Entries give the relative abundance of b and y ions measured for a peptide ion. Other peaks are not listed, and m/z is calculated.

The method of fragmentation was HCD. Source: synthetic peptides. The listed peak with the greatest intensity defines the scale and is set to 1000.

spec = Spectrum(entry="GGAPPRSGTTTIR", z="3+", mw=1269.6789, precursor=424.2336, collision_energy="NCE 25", peaks=[
    (543.307,1000,"y10++"),
    (494.780,290,"y9++"),
    (578.825,80,"y11++"),
    (186.087,70,"b3"),
    (115.050,20,"b2"),
    (175.119,10,"y1")
])

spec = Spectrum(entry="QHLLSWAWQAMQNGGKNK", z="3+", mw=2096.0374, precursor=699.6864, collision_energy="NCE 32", peaks=[
    (947.473,1000,"y9"),
    (876.436,591,"y8"),
    (836.441,500,"b7"),
    (617.337,455,"y6"),
    (745.395,318,"y7"),
    (261.156,273,"y2"),
    (503.294,273,"y5"),
    (803.383,273,"y14++"),
    (1075.531,273,"y10"),
    (147.113,227,"y1"),
    (631.309,227,"y11++"),
    (266.125,182,"b2"),
    (379.209,182,"b3"),
    (859.925,182,"y15++"),
    (916.467,182,"y16++"),
    (438.721,136,"y8++"),
    (446.272,136,"y4"),
    (579.325,136,"b5"),
    (759.867,136,"y13++"),
    (1022.521,136,"b8"),
    (1261.611,136,"y11"),
    (492.293,45,"b4"),
    (538.269,45,"y10++"),
    (666.828,45,"y12++"),
    (765.404,45,"b6")
])

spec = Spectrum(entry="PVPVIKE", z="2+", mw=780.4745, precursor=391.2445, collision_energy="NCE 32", peaks=[
    (197.128,1000,"b2"),
    (276.155,570,"y2"),
    (585.361,470,"y5"),
    (389.239,310,"y3"),
    (293.184,230,"y5++"),
    (488.308,90,"y4"),
    (148.060,60,"y1"),
    (393.250,20,"b4"),
    (684.429,20,"y6"),
    (294.181,10,"b3")
])

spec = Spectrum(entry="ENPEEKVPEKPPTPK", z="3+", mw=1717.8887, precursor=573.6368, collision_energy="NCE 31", peaks=[
    (738.409,1000,"y13++"),
    (893.509,832,"y8"),
    (539.319,584,"y5"),
    (447.258,371,"y8++"),
    (244.166,348,"y2"),
    (244.093,281,"b2"),
    (147.113,202,"y1"),
    (689.882,157,"y12++"),
    (625.361,135,"y11++"),
    (270.163,112,"y5++"),
    (667.414,112,"y6"),
    (992.578,90,"y9"),
    (560.840,56,"y10++"),
    (496.792,45,"y9++"),
    (796.456,45,"y7"),
    (341.146,34,"b3"),
    (442.266,34,"y4"),
    (727.326,34,"b6"),
    (826.394,34,"b7")
])

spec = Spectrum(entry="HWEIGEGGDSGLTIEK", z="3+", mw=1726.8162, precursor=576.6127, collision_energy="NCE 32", peaks=[
    (660.393,1000,"y6"),
    (324.146,790,"b2"),
    (623.294,790,"b5"),
    (490.287,772,"y4"),
    (747.425,754,"y7"),
    (566.272,702,"b4"),
    (453.188,579,"b3"),
    (752.336,509,"b6"),
    (147.113,491,"y1"),
    (276.155,404,"y2"),
    (862.452,386,"y8"),
    (976.495,368,"y10"),
    (389.239,298,"y3"),
    (603.371,228,"y5"),
    (809.358,158,"b7"),
    (919.473,158,"y9"),
    (981.406,140,"b9"),
    (866.379,123,"b8"),
    (374.216,105,"y7++"),
    (376.672,88,"b6++"),
    (227.098,70,"b3++"),
    (312.150,70,"b5++"),
    (534.723,70,"b10++"),
    (1125.460,70,"b11"),
    (460.240,53,"y9++"),
    (488.751,53,"y10++")
])

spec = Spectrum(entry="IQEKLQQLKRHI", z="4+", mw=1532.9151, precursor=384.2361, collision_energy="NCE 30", peaks=[
    (468.281,1000,"b11+++"),
    (518.325,974,"y8++"),
    (132.102,553,"y1"),
    (553.357,500,"y4"),
    (269.161,421,"y2"),
    (461.783,421,"y7++"),
    (666.441,342,"y5"),
    (425.262,290,"y3"),
    (242.150,263,"b2"),
    (582.372,263,"y9++"),
    (794.500,237,"y6"),
    (397.753,211,"y6++"),
    (646.893,132,"y10++"),
    (388.584,105,"y9+++"),
    (474.284,105,"y11+++"),
    (333.724,53,"y5++")
])

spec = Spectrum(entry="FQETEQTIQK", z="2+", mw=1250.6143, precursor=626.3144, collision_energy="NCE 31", peaks=[
    (976.495,1000,"y8"),
    (276.134,690,"b2"),
    (847.452,430,"y7"),
    (275.171,180,"y2"),
    (489.303,180,"y4"),
    (746.404,170,"y6"),
    (388.255,130,"y3"),
    (617.362,130,"y5"),
    (147.113,120,"y1"),
    (405.177,110,"b3"),
    (1104.553,40,"y9"),
    (552.780,30,"y9++"),
    (506.225,20,"b4"),
    (864.373,20,"b7"),
    (424.230,10,"y7++")
])

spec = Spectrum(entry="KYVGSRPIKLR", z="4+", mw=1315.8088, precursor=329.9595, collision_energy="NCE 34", peaks=[
    (463.798,1000,"y8++"),
    (288.203,550,"y2"),
    (175.119,480,"y1"),
    (513.333,350,"y9++"),
    (416.298,130,"y3"),
    (626.435,90,"y5"),
    (435.288,80,"y7++"),
    (292.166,40,"b2"),
    (313.721,40,"y5++"),
    (346.198,30,"b6++"),
    (394.724,30,"b7++"),
    (391.234,20,"b3"),
    (391.772,20,"y6++"),
    (144.605,10,"y2++"),
    (309.535,10,"y8+++"),
    (451.266,10,"b8++"),
    (529.382,10,"y4")
])

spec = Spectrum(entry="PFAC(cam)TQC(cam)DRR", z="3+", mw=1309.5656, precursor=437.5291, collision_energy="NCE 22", peaks=[
    (533.729,1000,"y8++"),
    (607.264,950,"y9++"),
    (166.114,160,"y2++"),
    (245.128,110,"b2"),
    (498.211,100,"y7++"),
    (331.220,40,"y2"),
    (980.360,40,"b8"),
    (418.196,30,"y6++"),
    (316.166,20,"b3"),
    (175.119,10,"y1")
])

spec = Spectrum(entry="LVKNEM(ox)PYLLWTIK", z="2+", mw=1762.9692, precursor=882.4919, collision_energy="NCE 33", peaks=[
    (1033.608,1000,"y8"),
    (776.416,778,"y12++"),
    (361.245,741,"y3"),
    (547.324,605,"y4"),
    (260.197,383,"y2"),
    (147.113,358,"y1"),
    (455.298,346,"b4"),
    (660.408,321,"y5"),
    (1423.729,284,"y11"),
    (213.160,222,"b2"),
    (1309.686,185,"y10"),
    (773.492,173,"y6"),
    (731.376,148,"b6"),
    (825.950,123,"y13++"),
    (1217.660,123,"b10"),
    (584.340,111,"b5"),
    (1180.643,111,"y9"),
    (828.428,86,"b7")
])

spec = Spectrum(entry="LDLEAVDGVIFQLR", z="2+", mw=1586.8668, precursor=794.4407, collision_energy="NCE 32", peaks=[
    (947.531,1000,"y8"),
    (832.504,670,"y7"),
    (1046.599,570,"y9"),
    (1117.636,570,"y10"),
    (676.414,340,"y5"),
    (229.118,290,"b2"),
    (563.330,260,"y4"),
    (1246.679,210,"y11"),
    (342.202,160,"b3"),
    (542.282,130,"b5"),
    (471.245,100,"b4"),
    (175.119,90,"y1"),
    (416.262,90,"y3"),
    (775.482,80,"y6"),
    (288.203,60,"y2"),
    (641.350,40,"b6"),
    (1359.763,40,"y12"),
    (813.399,30,"b8"),
    (1474.790,20,"y13"),
    (912.467,10,"b9")
])